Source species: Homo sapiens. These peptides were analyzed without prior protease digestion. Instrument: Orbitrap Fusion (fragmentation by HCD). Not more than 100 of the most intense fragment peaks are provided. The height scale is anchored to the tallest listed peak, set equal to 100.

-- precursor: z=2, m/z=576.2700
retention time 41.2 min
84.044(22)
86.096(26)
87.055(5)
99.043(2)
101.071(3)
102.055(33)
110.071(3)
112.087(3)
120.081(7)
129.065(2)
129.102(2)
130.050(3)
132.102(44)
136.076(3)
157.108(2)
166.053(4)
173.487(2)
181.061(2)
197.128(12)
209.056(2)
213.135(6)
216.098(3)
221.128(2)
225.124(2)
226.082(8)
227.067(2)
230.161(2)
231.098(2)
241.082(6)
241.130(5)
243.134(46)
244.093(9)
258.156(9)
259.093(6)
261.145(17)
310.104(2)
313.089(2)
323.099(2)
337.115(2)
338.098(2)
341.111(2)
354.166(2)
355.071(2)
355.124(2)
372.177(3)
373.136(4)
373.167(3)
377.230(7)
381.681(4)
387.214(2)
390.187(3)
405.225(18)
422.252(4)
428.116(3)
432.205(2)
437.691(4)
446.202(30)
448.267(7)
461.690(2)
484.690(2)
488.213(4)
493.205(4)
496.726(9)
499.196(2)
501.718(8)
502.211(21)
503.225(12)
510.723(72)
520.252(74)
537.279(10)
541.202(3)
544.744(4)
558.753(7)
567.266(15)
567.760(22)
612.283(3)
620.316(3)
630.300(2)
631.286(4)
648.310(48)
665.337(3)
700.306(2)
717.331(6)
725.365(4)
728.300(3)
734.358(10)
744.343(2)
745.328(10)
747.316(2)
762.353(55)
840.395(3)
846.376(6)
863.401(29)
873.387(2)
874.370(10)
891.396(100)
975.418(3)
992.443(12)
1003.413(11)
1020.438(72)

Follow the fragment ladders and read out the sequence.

Precursor (2+) at m/z 576.2700: neutral mass 1150.525 Da.

y series, reading in from the C-terminus, initial value water plus a proton (19.018):
y1 132.102: +113.084 = L/I
y2 261.145: +129.043 = E
y3 390.187: +129.042 = E
y(n) 747.316: +357.129 = residues left unassigned
Last y -> MH+ (whole peptide): 404.22 = residues left unassigned

b ions, from the N-terminus, starting at a proton (1.007):
b2 258.156: +257.149 = perhaps E + K, or R + T (order unknown)
b3 405.225: +147.069 = F
b4 520.252: +115.027 = D
b5 648.310: +128.058 = Q
b6 762.353: +114.043 = N
b7 891.396: +129.043 = E
b8 1020.438: +129.042 = E
From the final b ion to the whole peptide (MH+ minus water): 113.08 = L/I

The steps fix [257.149 Da]FDQNEEL, where a mass stands for residues that they leave open. Read L as L or I.

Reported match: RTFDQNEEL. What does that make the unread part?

Gap 257.149 -> RT (257.149)
Calculated mass 1150.525 Da; observed 1150.525 Da.

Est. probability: 99%
Fragment assignments: 84.044 -> imm(E-H2O), 86.096 -> imm(L/I), 87.055 -> imm(N), 101.071 -> imm(Q), 102.055 -> imm(E), 112.087 -> imm(R-NH3), 120.081 -> imm(F), 132.102 -> y1, 216.098 -> int. DQ-CO, 230.161 -> a2, 231.098 -> int. EE-CO, 241.082 -> int. EE-H2O, 241.130 -> b2-NH3, 243.134 -> y2-H2O, 244.093 -> int. DQ, 258.156 -> b2, 259.093 -> int. EE, 261.145 -> y2, 355.124 -> int. NEE-H2O, 372.177 -> y3-H2O, 373.136 -> int. NEE, 373.167 -> b6-NH3^2+, 377.230 -> a3, 381.681 -> b6^2+, 387.214 -> b3-H2O, 390.187 -> y3, 405.225 -> b3, 437.691 -> b7-NH3^2+, 446.202 -> b7^2+, 501.718 -> b8-H2O^2+, 502.211 -> b8-NH3^2+, 503.225 -> b4-NH3, 510.723 -> b8^2+, 520.252 -> b4, 567.266 -> precursor-H2O^2+, 567.760 -> precursor-NH3^2+, 620.316 -> a5, 630.300 -> b5-H2O, 631.286 -> b5-NH3, 648.310 -> b5, 734.358 -> a6, 744.343 -> b6-H2O, 745.328 -> b6-NH3, 747.316 -> y6, 762.353 -> b6, 863.401 -> a7, 873.387 -> b7-H2O, 874.370 -> b7-NH3, 891.396 -> b7, 992.443 -> a8, 1003.413 -> b8-NH3, 1020.438 -> b8